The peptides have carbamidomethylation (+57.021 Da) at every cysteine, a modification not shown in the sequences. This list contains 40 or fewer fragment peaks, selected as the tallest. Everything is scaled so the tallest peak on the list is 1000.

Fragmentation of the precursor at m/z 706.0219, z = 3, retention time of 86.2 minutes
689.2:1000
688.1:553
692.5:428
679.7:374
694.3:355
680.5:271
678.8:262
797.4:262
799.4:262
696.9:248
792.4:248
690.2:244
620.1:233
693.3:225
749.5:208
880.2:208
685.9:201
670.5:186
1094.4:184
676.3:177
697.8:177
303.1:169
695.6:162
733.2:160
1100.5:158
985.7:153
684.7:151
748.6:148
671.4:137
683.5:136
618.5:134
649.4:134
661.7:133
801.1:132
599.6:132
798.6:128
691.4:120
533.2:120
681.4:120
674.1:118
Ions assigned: b(11)^2 at 692.5, b(13)^2 at 792.4, y(6) at 620.1, y(8) or b(7) at 880.2, y(7) at 733.2, b(17)^2 at 985.7, b(12)^2 at 748.6, b(11)-H2O^2 at 683.5, y(11)^2 or b(10)^2 at 618.5, y(5) at 533.2
Peptide: IPYETYLVEQFLSN[Deamidated]GDVK (prob. 0.55)

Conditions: Digest: trypsin. MS2 fragmentation method: CID. Fragment masses are of low resolution, good to about 0.5 m/z.